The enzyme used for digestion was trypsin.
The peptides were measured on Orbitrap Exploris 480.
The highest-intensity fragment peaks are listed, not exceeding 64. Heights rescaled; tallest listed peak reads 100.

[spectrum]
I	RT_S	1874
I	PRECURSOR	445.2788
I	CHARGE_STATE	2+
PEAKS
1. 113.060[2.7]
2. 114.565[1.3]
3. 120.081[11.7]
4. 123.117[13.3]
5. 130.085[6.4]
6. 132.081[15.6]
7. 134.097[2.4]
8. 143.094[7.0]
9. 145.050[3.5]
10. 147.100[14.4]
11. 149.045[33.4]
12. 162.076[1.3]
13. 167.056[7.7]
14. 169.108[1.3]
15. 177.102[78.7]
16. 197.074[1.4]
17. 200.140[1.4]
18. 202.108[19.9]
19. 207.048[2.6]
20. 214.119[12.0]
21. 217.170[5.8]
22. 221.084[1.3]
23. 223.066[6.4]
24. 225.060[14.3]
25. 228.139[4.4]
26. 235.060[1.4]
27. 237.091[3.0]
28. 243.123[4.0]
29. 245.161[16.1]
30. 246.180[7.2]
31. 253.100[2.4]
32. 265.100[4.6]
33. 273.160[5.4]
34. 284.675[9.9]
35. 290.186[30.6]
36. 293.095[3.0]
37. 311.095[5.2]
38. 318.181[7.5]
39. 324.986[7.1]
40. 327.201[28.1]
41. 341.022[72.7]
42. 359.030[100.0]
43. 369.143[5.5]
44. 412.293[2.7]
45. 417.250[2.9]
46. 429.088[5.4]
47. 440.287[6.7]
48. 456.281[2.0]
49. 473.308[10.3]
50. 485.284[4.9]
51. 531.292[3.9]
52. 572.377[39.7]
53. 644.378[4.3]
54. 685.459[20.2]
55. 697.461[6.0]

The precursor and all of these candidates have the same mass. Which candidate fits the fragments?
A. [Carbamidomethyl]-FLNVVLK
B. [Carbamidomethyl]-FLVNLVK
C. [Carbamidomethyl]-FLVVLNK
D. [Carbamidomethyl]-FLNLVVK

Candidate B, [Carbamidomethyl]-FLVNLVK. b and y ions with a match: 4 for A, 8 for B, 5 for C and 5 for D.

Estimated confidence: high, 85%
Peak identities: immonium F = 120.081; y1-NH3 = 130.085; a1 = 177.102; y2 = 246.180; a2 = 290.186; b2 = 318.181; int(LVN) = 327.201; b3 = 417.250; int(LVNL) = 440.287; y4-NH3 = 456.281; y4 = 473.308; b4 = 531.292; y5 = 572.377; b5 = 644.378; y6 = 685.459